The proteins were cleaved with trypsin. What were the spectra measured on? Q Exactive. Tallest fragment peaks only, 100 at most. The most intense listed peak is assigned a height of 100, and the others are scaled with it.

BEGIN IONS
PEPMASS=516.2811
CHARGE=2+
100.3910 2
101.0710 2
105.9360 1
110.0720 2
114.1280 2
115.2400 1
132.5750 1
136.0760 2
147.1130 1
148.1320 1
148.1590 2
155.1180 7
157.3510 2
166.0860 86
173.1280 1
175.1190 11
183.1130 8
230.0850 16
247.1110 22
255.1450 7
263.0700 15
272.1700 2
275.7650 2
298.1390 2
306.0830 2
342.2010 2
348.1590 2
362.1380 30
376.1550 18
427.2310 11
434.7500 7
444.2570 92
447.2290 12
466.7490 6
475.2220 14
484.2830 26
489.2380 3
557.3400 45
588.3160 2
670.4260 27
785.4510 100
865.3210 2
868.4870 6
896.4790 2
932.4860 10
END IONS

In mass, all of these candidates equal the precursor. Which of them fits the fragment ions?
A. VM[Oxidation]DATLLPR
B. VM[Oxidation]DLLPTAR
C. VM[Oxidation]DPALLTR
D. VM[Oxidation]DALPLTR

B
Match counts for b and y ions: 8 for A, 10 for B, 7 for C and 7 for D.

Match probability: 0.99
Peaks accounted for:
785.4510: y7
444.2570: y4
557.3400: y5
362.1380: b3
670.4260: y6
484.2830: prec-CH4SO^2
247.1110: b2
376.1550: M[Oxidation]DL internal
263.0700: M[Oxidation]D internal
475.2220: b4
447.2290: a4
175.1190: y1
427.2310: y4-NH3
932.4860: y8
183.1130: b2-CH4SO
434.7500: y8-CH4SO^2
466.7490: y8^2
868.4870: y8-CH4SO
489.2380: M[Oxidation]DLL internal
298.1390: b3-CH4SO
342.2010: DLL internal